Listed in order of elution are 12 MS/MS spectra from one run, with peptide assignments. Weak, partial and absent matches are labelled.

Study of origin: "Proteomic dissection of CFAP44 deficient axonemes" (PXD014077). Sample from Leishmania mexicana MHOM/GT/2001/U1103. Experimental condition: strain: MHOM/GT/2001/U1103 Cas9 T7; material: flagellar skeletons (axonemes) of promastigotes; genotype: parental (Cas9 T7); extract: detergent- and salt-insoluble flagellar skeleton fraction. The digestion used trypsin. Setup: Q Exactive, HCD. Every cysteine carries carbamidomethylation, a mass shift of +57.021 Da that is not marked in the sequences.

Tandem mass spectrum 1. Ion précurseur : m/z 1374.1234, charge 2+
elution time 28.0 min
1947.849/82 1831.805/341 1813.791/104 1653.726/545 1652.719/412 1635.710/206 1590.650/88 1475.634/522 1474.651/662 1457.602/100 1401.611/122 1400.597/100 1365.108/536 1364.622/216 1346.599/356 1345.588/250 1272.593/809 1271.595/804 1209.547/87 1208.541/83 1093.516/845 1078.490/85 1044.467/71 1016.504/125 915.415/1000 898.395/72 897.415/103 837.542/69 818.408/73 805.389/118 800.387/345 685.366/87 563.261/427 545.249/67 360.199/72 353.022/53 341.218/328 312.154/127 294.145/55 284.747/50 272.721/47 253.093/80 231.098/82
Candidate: ETVAQRDDQ[Deamidated]LDEHDCKIEQMER picked at isotope +1
Reliability: 0.65
Lower-ranked matches: ETVAQRDDQLDEHDCKIEQMER picked at isotope +2, probability 0.25
Peak identities for the first candidate: y4 (563.261), y6 (805.389), y8 (1093.516), y9 (1208.541), y10 (1345.588), y11 (1474.651), y14 (1831.805), b2 (231.098), b6 (685.366), b7 (800.387), b8 (915.415), b9 (1044.467), b11 (1272.593), b12 (1401.611), b14 (1653.726), y4-18 (545.249), y11-17 (1457.602), y14-18 (1813.791), b3-18 (312.154), b8-18 (897.415), b8-17 (898.395), b14-18 (1635.710), prec-18^2+ (1364.622), prec-17^2+ (1365.108), int(HD) (253.093), y9 iso1 (1209.547), y10 iso1 (1346.599)

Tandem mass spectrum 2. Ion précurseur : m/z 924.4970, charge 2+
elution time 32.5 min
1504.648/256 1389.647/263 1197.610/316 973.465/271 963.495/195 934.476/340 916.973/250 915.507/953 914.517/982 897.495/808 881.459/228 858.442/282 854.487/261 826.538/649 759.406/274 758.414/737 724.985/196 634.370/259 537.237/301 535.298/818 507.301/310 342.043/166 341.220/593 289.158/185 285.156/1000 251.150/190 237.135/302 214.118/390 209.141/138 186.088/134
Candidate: VNALHVQGN[Deamidated]GAVLRENR
Reliability: 0.75
Lower-ranked matches: none of these, probability 0.25
Peak identities: y2 (289.158), y8 (914.517), b2 (214.118), b3 (285.156), b5 (535.298), b6 (634.370), b9 (934.476), y8-17 (897.495), y11-17 (1197.610), a5 (507.301), int(NA) (186.088), int(HV-28) (209.141), int(HV) (237.135), int(LH) (251.150), int(GAVL) (341.220)

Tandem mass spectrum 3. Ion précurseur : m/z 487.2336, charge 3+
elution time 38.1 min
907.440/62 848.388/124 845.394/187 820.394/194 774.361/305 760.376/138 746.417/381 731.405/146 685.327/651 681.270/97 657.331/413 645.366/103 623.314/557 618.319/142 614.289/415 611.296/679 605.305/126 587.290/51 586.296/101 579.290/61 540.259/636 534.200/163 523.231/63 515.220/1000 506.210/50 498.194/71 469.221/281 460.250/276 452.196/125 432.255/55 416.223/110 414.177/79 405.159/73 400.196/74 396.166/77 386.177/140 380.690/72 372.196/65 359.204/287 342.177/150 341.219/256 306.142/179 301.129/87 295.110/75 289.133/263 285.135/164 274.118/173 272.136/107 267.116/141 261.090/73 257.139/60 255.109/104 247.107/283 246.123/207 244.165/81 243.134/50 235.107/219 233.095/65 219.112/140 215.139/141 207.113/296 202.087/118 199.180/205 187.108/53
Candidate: DRNEVAYAAYMR picked at isotope +1
Reliability: 0.99
Share of listed intensity explained: 56%
Bonds covered: 8 of 11
Peak identities: y3 (469.221), y4 (540.259), y5 (611.296), y6 (774.361), y7 (845.394), b2 (272.136), b3 (386.177), b4 (515.220), b5 (614.289), b6 (685.327), b7 (848.388), y2-17 (289.133), y3-17 (452.196), y4-17 (523.231), b2-17 (255.109), b4-17 (498.194), a5 (586.296), a6 (657.331), a7 (820.394), int(AY-28) (207.113), int(AY) (235.107), int(YM-28) (267.116), int(YM) (295.110), int(AYA) (306.142), int(RNE) (400.196)

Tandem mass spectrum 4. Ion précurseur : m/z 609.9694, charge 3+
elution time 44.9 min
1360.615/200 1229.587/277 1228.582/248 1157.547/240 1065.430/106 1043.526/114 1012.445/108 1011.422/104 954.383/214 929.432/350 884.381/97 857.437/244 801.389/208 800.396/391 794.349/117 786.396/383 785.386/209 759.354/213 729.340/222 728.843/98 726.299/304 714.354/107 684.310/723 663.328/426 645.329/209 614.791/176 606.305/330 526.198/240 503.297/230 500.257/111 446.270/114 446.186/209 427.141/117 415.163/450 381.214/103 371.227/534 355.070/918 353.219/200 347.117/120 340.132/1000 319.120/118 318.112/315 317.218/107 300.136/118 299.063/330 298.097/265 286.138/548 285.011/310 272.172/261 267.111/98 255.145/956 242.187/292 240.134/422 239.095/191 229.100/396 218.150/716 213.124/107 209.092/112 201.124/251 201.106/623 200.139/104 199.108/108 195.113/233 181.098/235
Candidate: IKEPMADIEHCWVAK picked at isotope +1
Reliability: 0.99
Share of listed intensity explained: 37%
Bonds covered: 11 of 14
Peak identities: y2 (218.150), y3 (317.218), y4 (503.297), y5 (663.328), y6 (800.396), y7 (929.432), y9 (1157.547), y10 (1228.582), y10^2+ (614.791), y12^2+ (728.843), b2 (242.187), b3 (371.227), b7 (785.386), y2-18 (200.139), y2-17 (201.124), b3-18 (353.219), int(PMA) (300.136), int(MAD) (318.112), int(PMAD) (415.163), int(EHC) (427.141), int(CWV) (446.186), y12^2+ iso1 (729.340), b7 iso1 (786.396), y10 iso1 (1229.587)

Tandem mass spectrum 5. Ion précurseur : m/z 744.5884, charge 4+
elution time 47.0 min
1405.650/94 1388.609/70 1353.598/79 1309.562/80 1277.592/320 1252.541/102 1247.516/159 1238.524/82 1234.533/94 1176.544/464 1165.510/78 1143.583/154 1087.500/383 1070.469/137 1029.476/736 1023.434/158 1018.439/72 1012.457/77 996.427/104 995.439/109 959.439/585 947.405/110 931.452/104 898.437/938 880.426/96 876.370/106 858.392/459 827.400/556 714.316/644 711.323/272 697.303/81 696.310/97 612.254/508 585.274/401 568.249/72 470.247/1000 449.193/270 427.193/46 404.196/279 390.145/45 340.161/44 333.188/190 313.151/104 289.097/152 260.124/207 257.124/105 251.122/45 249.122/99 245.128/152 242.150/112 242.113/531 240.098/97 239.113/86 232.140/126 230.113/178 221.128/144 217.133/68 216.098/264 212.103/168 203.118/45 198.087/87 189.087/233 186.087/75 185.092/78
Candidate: TSAANTCDRTQFSQQTFMAIEDHTGR picked at isotope +2
Reliability: 0.98
Share of listed intensity explained: 61%
Bonds covered: 13 of 25
Peak identities: y2 (232.140), y3 (333.188), y4 (470.247), y5 (585.274), y6 (714.316), y7 (827.400), y8 (898.437), y9 (1029.476), y10 (1176.544), y11 (1277.592), y12 (1405.650), b2 (189.087), b3 (260.124), b22^2+ (1252.541), y5-17 (568.249), y6-18 (696.310), y8-18 (880.426), y9-17 (1012.457), b3-18 (242.113), b4-18 (313.151), b5-18 (427.193), int(AN) (186.087), int(NT-18) (198.087), int(TQ-18) (212.103), int(NT) (216.098), int(TF-28) (221.128), int(TQ) (230.113), int(HT) (239.113), int(TF) (249.122), int(QQ) (257.124)

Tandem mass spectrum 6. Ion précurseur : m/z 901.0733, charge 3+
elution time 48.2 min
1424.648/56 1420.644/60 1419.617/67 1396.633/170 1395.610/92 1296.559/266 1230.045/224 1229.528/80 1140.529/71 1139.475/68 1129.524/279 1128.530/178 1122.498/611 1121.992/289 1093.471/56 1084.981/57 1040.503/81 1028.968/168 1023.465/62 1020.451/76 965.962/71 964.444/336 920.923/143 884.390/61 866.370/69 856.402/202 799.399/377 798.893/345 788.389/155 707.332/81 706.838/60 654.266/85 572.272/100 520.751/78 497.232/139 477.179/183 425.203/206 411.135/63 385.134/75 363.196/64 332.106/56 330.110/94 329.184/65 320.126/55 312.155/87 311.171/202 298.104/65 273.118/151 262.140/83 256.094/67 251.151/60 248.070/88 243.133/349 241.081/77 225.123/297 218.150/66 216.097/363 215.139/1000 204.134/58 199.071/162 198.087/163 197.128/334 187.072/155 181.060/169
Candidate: ELSQGEESEDAIVSADRFCTSVDR picked at isotope +1
Reliability: 0.90
Share of listed intensity explained: 64%
Bonds covered: 11 of 23
Peak identities: y7 (884.390), y8 (1040.503), y8^2+ (520.751), y12^2+ (706.838), y14^2+ (798.893), y15^2+ (856.402), y16^2+ (920.923), y17^2+ (964.444), y18^2+ (1028.968), y19^2+ (1093.471), y20^2+ (1121.992), y22^2+ (1229.528), b2 (243.133), y2-17 (273.118), y7-18 (866.370), y8-17 (1023.465), y11-17 (1296.559), y12-17 (1395.610), y18-17^2+ (1020.451), y19-17^2+ (1084.981), b2-18 (225.123), b3-18 (312.155), b5-18 (497.232), a2 (215.139), int(GE) (187.072), int(SQ-18) (198.087), int(SQ) (216.097), int(LSQ-18) (311.171), int(LSQ) (329.184), int(SED) (332.106), y14^2+ iso1 (799.399), y20^2+ iso1 (1122.498)

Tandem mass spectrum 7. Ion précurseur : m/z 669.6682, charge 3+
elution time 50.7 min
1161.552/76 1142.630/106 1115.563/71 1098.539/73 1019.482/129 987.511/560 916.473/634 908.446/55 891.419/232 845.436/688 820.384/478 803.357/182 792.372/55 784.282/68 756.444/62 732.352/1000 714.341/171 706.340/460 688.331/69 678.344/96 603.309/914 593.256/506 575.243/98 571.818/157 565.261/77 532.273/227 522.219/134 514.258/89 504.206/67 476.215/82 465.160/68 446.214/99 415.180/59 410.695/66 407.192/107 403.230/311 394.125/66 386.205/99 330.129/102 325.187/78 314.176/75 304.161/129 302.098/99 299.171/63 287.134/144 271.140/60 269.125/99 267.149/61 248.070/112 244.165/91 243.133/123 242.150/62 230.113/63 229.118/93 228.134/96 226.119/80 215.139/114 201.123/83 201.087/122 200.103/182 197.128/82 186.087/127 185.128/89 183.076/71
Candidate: KYDDALNAQAALEAEVER picked at isotope +1
Reliability: 0.99
Share of listed intensity explained: 87%
Bonds covered: 14 of 17
Peak identities: y2 (304.161), y3 (403.230), y4 (532.273), y5 (603.309), y6 (732.352), y7 (845.436), y8 (916.473), y9 (987.511), y10 (1115.563), b3 (407.192), b4 (522.219), b5 (593.256), b6 (706.340), b7 (820.384), b7^2+ (410.695), b8 (891.419), b8^2+ (446.214), b9 (1019.482), b11 (1161.552), y2-17 (287.134), y3-17 (386.205), y4-18 (514.258), y6-18 (714.341), y10-17 (1098.539), b4-18 (504.206), b5-18 (575.243), b6-18 (688.331), b7-17 (803.357), a5 (565.261), a6 (678.344), int(EA-18) (183.076), int(AL) (185.128), int(NA) (186.087), int(AQ) (200.103), int(EA) (201.087), int(EV-28) (201.123), int(LE-28) (215.139), int(LN) (228.134), int(EV) (229.118), int(LE) (243.133), int(AQA) (271.140), int(ALN) (299.171), int(DDA) (302.098), int(EAE) (330.129), int(YDD) (394.125), int(DDAL) (415.180), int(YDDA) (465.160)

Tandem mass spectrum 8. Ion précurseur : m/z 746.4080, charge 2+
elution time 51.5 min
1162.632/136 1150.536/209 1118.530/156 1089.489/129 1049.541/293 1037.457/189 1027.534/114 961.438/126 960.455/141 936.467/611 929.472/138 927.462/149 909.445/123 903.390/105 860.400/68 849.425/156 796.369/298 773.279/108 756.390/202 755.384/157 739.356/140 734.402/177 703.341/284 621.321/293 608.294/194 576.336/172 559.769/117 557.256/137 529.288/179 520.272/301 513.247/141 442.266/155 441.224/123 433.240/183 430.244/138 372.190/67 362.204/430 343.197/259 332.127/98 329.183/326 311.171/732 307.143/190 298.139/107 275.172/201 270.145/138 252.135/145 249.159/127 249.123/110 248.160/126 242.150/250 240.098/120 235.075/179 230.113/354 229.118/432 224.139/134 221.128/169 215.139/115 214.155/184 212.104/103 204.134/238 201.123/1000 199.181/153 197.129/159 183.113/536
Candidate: VTQLISDLTSASAGK picked at isotope +1
Reliability: 0.99
Share of listed intensity explained: 56%
Bonds covered: 12 of 14
Peak identities: y2 (204.134), y3 (275.172), y4 (362.204), y5 (433.240), y6 (520.272), y7 (621.321), y8 (734.402), y9 (849.425), y10 (936.467), y11 (1049.541), y12 (1162.632), b2 (201.123), b3 (329.183), b4 (442.266), b2-18 (183.113), b3-18 (311.171), int(LT-18) (197.129), int(TQ-18) (212.104), int(QL-28) (214.155), int(LT) (215.139), int(DL) (229.118), int(TQ) (230.113), int(QL) (242.150), int(TQL) (343.197)

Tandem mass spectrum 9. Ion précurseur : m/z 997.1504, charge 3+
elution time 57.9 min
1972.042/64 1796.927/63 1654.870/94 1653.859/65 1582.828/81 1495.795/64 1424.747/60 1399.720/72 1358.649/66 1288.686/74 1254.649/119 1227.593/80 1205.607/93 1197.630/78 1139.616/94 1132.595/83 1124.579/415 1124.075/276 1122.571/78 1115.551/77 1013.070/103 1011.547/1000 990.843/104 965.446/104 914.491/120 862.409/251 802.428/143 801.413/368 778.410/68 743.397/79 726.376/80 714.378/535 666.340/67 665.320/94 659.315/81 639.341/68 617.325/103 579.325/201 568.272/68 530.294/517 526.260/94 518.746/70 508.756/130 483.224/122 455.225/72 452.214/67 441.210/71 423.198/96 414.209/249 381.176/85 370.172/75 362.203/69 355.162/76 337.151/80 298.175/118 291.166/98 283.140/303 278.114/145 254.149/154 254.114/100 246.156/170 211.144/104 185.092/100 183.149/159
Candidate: YNNSSPGVSNALSPSSTAGWPLSPSPAAGSK picked at isotope +1
Reliability: 0.80
Lower-ranked matches: YNNSSPGVSN[Deamidated]ALSPSSTAGWPLSPSPAAGSK, probability 0.05; none of these, probability 0.15
Peak identities for the first candidate: y3 (291.166), y4 (362.203), y6 (530.294), y7 (617.325), y8 (714.378), y9 (801.413), y10 (914.491), y11 (1011.547), y12 (1197.630), y13 (1254.649), b2 (278.114), int(PGV) (254.149), int(LSP) (298.175), int(PGVSN) (455.225), int(PGVSNA) (526.260)

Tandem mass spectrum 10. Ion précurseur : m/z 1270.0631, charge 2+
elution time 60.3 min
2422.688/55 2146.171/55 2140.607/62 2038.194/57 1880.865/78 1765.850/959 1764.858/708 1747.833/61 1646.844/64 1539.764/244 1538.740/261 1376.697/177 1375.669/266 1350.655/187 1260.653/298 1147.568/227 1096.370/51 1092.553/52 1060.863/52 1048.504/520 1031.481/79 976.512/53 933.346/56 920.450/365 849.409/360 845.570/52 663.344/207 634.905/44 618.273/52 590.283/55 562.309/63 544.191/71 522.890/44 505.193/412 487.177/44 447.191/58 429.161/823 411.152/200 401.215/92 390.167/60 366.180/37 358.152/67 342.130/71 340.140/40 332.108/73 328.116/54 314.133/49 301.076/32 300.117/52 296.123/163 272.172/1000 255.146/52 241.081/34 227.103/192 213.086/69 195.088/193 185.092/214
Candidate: ETDPSEDPEYDLVQAGEYVEPR picked at isotope +1
Reliability: 0.99
Share of listed intensity explained: 77%
Bonds covered: 11 of 21
Peak identities: y2 (272.172), y3 (401.215), y5 (663.344), y7 (849.409), y8 (920.450), y9 (1048.504), y10 (1147.568), y11 (1260.653), y12 (1375.669), y13 (1538.740), y15 (1764.858), y2-17 (255.146), y9-17 (1031.481), y15-17 (1747.833), b2-18 (213.086), b3-18 (328.116), int(PS) (185.092), int(PE) (227.103), int(TDP-18) (296.123), int(DPS) (300.117), int(TDP) (314.133), int(SED) (332.108), int(EDP) (342.130), int(PEY) (390.167), int(DPSE) (429.161), int(DPEY) (505.193), int(PEYDL) (618.273), y15 iso1 (1765.850)

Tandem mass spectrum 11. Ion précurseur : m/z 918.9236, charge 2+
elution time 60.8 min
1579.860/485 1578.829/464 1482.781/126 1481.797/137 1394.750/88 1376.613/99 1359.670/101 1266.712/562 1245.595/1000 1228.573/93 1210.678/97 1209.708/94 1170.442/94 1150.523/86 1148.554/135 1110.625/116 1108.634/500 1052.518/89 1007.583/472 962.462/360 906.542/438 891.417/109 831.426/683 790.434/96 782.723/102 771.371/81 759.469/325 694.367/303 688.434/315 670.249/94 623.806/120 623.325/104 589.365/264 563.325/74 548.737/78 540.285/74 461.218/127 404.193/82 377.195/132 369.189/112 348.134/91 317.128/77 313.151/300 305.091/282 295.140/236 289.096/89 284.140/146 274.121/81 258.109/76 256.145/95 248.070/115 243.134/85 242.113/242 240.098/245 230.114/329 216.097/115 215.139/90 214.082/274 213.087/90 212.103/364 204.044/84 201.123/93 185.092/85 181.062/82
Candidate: SCGATNPWMHAFVAMR picked at isotope +1
Reliability: 0.90
Share of listed intensity explained: 36%
Bonds covered: 9 of 15
Peak identities: y3 (377.195), y5 (623.325), y6 (694.367), y7 (831.426), y8 (962.462), y9 (1148.554), y10 (1245.595), b2 (248.070), b3 (305.091), y10-17 (1228.573), b7-18 (670.249), int(GAT-18) (212.103), int(GAT) (230.114), int(CGA) (289.096), int(TNP-18) (295.140), int(TNP) (313.151)

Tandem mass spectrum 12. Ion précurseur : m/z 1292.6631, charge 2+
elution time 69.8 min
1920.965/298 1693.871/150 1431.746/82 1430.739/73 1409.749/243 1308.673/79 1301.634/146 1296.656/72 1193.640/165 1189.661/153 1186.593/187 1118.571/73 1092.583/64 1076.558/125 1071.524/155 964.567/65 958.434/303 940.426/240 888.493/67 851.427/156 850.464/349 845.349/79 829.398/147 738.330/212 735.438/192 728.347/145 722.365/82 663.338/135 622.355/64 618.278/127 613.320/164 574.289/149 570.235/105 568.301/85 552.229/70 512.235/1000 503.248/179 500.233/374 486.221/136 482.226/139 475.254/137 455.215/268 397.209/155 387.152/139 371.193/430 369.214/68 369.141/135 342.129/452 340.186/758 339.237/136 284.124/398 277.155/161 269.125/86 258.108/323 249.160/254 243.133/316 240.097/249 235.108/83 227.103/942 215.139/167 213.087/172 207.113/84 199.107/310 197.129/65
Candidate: IEQELDTEIKPIPADIDPELYAA picked at isotope +1
Reliability: 0.99
Share of listed intensity explained: 55%
Bonds covered: 11 of 22
Peak identities: y6 (663.338), b2 (243.133), b3 (371.193), b4 (500.233), b5 (613.320), b6 (728.347), b7 (829.398), b8 (958.434), b9 (1071.524), b11 (1296.656), b12 (1409.749), b17 (1920.965), b4-18 (482.226), b8-18 (940.426), a2 (215.139), int(PAD) (284.124), int(IKP) (339.237), int(PEL) (340.186), int(DPE) (342.129), int(EQE-18) (369.141), int(EQE) (387.152), int(IPAD) (397.209), int(IDPE) (455.215), int(QELD) (486.221), int(PELY) (503.248), int(PADID) (512.235), int(PELYA) (574.289)